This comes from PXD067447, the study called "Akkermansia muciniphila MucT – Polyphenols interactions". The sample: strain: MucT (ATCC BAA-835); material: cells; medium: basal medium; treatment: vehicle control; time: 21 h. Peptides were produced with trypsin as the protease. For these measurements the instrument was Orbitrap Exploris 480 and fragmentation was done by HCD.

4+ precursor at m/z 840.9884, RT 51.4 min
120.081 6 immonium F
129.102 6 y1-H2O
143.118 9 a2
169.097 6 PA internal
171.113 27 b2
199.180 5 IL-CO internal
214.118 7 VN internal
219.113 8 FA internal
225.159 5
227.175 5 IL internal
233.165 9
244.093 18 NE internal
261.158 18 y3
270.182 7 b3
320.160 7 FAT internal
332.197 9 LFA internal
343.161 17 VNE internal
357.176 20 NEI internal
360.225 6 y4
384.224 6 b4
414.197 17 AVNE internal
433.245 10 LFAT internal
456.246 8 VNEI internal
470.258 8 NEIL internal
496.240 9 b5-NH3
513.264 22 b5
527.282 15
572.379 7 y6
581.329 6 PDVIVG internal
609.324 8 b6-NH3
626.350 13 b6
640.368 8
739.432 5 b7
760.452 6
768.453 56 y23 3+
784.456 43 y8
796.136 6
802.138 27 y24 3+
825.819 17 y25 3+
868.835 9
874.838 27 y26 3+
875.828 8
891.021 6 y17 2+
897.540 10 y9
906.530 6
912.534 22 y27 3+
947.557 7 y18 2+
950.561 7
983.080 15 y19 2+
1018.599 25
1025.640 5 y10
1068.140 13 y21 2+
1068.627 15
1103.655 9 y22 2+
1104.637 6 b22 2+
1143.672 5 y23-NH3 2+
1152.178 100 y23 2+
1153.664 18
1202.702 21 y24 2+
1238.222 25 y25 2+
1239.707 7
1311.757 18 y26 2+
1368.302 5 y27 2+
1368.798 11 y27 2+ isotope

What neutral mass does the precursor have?
3359.924 Da, the result of (m/z minus 1.00728) times 4.

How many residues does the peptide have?
Peptide length = 33 residues.

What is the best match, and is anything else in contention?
{"VAVNEILFATPAVAAIIREGATQKIPDVIVGGK": "confident, 99%"}

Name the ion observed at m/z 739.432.
The signal at m/z 739.432 is annotated b7: the first 7 residues (VAVNEIL), charge 1+.